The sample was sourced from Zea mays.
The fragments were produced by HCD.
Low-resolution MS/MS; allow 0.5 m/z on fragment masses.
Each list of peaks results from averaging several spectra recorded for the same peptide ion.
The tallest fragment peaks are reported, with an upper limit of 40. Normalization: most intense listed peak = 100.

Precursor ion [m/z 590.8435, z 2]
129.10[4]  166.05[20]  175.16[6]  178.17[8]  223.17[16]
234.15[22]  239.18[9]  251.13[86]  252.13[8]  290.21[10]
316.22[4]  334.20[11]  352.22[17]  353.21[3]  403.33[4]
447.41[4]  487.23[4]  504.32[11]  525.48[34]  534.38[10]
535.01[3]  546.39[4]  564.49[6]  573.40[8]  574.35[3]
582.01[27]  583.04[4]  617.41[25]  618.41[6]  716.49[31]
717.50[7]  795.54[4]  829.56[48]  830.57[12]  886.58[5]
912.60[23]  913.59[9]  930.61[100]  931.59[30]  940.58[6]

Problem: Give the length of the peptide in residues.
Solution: Peptide length = 10 residues.

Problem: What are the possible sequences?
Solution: LHTLVLTNNR
Chance of being right: 0.99

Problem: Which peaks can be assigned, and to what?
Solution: y1 = 175.16 | a2 = 223.17 | b2-NH3 = 234.15 | b2 = 251.13 | b3-H2O = 334.20 | b3 = 352.22 | b3 isotope = 353.21 | y3 = 403.33 | b4-H2O = 447.41 | y4-NH3 = 487.23 | y4 = 504.32 | y9-H2O++ = 525.48 | y9++ = 534.38 | b5-H2O = 546.39 | b5 = 564.49 | parent-H2O++ = 582.01 | y5 = 617.41 | y5 isotope = 618.41 | y6 = 716.49 | y6 isotope = 717.50 | y7 = 829.56 | y7 isotope = 830.57 | y8-H2O = 912.60 | y8 = 930.61 | y8 isotope = 931.59

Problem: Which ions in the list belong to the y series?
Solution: y1, y3, y4, y5, y6, y7, y8 and y9.